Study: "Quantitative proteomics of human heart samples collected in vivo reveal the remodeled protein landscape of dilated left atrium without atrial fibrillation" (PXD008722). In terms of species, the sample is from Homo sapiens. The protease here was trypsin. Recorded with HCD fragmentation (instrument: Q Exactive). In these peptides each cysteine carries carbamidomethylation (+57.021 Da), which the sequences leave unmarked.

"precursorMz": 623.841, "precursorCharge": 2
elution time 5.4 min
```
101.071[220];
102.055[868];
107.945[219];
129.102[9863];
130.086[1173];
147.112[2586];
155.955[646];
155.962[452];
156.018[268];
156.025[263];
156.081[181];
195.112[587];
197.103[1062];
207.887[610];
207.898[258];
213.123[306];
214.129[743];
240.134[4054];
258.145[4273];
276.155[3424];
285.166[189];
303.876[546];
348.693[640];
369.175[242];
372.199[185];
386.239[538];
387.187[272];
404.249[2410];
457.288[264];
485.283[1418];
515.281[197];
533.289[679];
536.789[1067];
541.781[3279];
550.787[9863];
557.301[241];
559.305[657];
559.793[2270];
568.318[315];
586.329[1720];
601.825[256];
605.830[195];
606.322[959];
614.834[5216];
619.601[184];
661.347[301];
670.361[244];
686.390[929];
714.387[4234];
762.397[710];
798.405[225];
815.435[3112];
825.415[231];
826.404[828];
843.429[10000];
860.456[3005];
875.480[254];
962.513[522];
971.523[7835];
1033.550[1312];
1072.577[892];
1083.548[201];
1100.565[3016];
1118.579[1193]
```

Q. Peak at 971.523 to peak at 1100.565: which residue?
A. A residue mass of 129.043, that of glutamate (E), matches the observed gap of 129.042.

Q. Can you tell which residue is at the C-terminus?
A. K = lysine.

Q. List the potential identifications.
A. GRASLTQEKEK
Conf.: high

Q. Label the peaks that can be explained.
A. 101.07 imm. Q; 102.06 imm. E; 129.10 y1-18; 130.09 y1-17; 147.11 y1; 197.10 b2-17; 214.13 b2; 258.15 y2-18; 276.16 y2; 285.17 b3; 348.69 b7-18^2; 369.18 EKE-18 internal; 372.20 b4; 386.24 y3-18; 387.19 EKE internal; 404.25 y3; 457.29 a5; 485.28 b5; 515.28 y4-18; 533.29 y4; 541.78 b10-18^2; 550.79 b10^2; 568.32 b6-18; 586.33 b6; 614.83 p-18^2; 661.35 y5; 686.39 a7; 714.39 b7; 762.40 y6; 815.44 a8; 825.42 b8-18; 826.40 b8-17; 843.43 b8; 875.48 y7; 962.51 y8; 971.52 b9; 1033.55 y9; 1072.58 a10; 1083.55 b10-17; 1100.57 b10

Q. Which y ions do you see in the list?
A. y1, y2, y3, y4, y5, y6, y7, y8 and y9.

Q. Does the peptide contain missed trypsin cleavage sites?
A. missed=2; after R2 and K9.

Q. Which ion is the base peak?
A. The peak at m/z 843.429 is assigned to b8, which represents the first 8 residues (GRASLTQE), charge 1+.